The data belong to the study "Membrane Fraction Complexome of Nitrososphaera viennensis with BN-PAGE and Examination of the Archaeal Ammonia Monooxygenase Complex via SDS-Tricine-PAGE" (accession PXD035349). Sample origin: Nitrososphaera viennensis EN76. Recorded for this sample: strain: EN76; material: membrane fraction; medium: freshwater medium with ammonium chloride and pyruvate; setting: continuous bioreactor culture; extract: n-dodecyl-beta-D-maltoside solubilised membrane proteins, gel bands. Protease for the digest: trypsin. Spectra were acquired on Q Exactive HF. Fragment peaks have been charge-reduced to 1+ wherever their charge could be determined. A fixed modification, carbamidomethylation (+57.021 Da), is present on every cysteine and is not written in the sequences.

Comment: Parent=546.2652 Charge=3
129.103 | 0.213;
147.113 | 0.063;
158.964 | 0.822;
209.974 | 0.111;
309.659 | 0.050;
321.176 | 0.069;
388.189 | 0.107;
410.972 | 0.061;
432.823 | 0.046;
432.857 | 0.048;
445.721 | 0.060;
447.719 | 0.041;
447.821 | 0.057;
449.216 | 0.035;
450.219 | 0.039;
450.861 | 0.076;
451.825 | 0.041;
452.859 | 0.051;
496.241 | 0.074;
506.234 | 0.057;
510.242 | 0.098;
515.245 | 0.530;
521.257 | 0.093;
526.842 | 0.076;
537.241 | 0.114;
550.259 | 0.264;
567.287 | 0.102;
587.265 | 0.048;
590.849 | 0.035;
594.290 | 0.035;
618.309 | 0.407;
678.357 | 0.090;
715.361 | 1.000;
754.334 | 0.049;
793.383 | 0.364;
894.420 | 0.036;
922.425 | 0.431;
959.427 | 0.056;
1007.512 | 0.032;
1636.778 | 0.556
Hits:
  REYTKDEPPAESSK 99%
Modifications: none
Chemical formula: C69H109N19O27
Explained intensity: 61%
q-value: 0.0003
Protein match: Sulfurtransferase (NVIE_000340, A0A060HM05)
Species: Nitrososphaera viennensis
Order not shown by the fragments: R1-Y3
Peak assignments:
| m/z | ion |
|---|---|
| 129.103 | y1-H2O |
| 147.113 | y1 |
| 309.659 | y6(2+) |
| 321.176 | y3 |
| 388.189 | b6-H2O(2+) |
| 449.216 | b3 |
| 450.219 | y4 |
| 510.242 | b8(2+) |
| 521.257 | y5 |
| 550.259 | b4 |
| 594.290 | b10(2+) |
| 618.309 | y6 |
| 678.357 | b5 |
| 715.361 | y7 |
| 793.383 | b6 |
| 922.425 | b7 |
| 959.427 | y9 |
| 1636.778 | prec |